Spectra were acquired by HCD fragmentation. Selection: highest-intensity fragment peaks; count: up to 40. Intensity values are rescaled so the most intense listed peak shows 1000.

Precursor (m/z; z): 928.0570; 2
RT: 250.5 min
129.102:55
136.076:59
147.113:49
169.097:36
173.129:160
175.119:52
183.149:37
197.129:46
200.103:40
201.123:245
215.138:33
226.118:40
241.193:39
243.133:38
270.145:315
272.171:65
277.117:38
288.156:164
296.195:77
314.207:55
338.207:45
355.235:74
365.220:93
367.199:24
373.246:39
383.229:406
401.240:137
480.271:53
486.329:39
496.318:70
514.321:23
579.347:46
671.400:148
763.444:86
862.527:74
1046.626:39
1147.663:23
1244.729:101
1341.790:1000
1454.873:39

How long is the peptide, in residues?
The peptide is 18 residues long.

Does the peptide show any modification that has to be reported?
No reportable modification.

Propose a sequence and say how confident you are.
SLSLLPPTALVGLITFGR - confident

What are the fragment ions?
  173.13 a2
  175.12 y1
  197.13 int(IT-H2O)
  201.12 b2
  215.14 int(IT)
  270.15 b3-H2O
  288.16 b3
  296.20 int(LSL-H2O)
  314.21 int(LSL)
  367.20 int(PPTA)
  373.25 a4
  383.23 b4-H2O
  401.24 b4
  486.33 a5
  496.32 b5-H2O
  514.32 b5
  579.35 int(PPTALV)
  671.40 y13 2+
  763.44 y7
  862.53 y8
  1046.63 y10
  1147.66 y11
  1244.73 y12
  1341.79 y13
  1454.87 y14

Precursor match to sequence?
The mass error is +0.8 ppm, as the calculated m/z is 928.0562.

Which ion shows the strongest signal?
You are looking at y13 at m/z 1341.790, which corresponds to the last 13 residues (PPTALVGLITFGR), charge 1+.